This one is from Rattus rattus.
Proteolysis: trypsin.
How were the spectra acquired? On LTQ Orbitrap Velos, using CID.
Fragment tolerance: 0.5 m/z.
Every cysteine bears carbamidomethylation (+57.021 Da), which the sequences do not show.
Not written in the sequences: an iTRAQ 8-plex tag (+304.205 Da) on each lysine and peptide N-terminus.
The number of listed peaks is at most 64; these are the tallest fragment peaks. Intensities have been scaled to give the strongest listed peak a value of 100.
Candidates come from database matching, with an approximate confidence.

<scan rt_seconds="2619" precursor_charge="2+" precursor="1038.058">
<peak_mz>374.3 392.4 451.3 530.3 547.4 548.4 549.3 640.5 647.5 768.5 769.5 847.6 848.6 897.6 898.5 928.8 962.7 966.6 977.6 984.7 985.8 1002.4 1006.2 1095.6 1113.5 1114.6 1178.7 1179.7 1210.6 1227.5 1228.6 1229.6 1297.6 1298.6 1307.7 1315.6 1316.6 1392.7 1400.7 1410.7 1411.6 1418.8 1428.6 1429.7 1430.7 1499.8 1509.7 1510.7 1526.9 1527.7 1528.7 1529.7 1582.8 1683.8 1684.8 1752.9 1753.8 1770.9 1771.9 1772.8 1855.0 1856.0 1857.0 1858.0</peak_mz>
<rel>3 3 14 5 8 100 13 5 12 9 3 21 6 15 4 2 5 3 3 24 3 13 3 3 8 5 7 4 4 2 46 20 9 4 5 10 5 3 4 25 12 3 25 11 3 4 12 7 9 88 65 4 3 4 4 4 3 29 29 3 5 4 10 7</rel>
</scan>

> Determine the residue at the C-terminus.
Lysine, written K.

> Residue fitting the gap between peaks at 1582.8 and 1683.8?
The gap comes to 101.0. The residue that fits is threonine (T), residue mass 101.0.

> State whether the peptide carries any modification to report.
No, nothing to report.

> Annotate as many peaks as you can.
451.3 -> y1+; 548.4 -> y2+; 647.5 -> y3+; 847.6 -> y5+; 962.7 -> y6+; 1178.7 -> y8+; 1307.7 -> y9+; 1582.8 -> y11+; 1683.8 -> y12+; 392.4 -> b1+; 640.5 -> b3+; 768.5 -> b4+; 897.6 -> b5+; 984.7 -> b6+; 1113.5 -> b7+; 1228.6 -> b8+; 1315.6 -> b9+; 1428.6 -> b10+; 1527.7 -> b11+; 530.3 -> y2-H2O+; 1418.8 -> y10-NH3+; 966.6 -> b6-H2O+; 1095.6 -> b7-H2O+; 1210.6 -> b8-H2O+; 1297.6 -> b9-H2O+; 1410.7 -> b10-H2O+; 1509.7 -> b11-H2O+; 1400.7 -> a10+; 1499.8 -> a11+; 549.3 -> y2+ iso1; 769.5 -> b4+ iso1; 848.6 -> y5+ iso1; 898.5 -> b5+ iso1; 985.8 -> b6+ iso1; 1114.6 -> b7+ iso1; 1179.7 -> y8+ iso1; 1229.6 -> b8+ iso1; 1316.6 -> b9+ iso1; 1411.6 -> b10-H2O+ iso1; 1429.7 -> b10+ iso1; 1528.7 -> b11+ iso1; 1684.8 -> y12+ iso1

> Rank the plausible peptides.
STFQESEDSIVPK, almost certain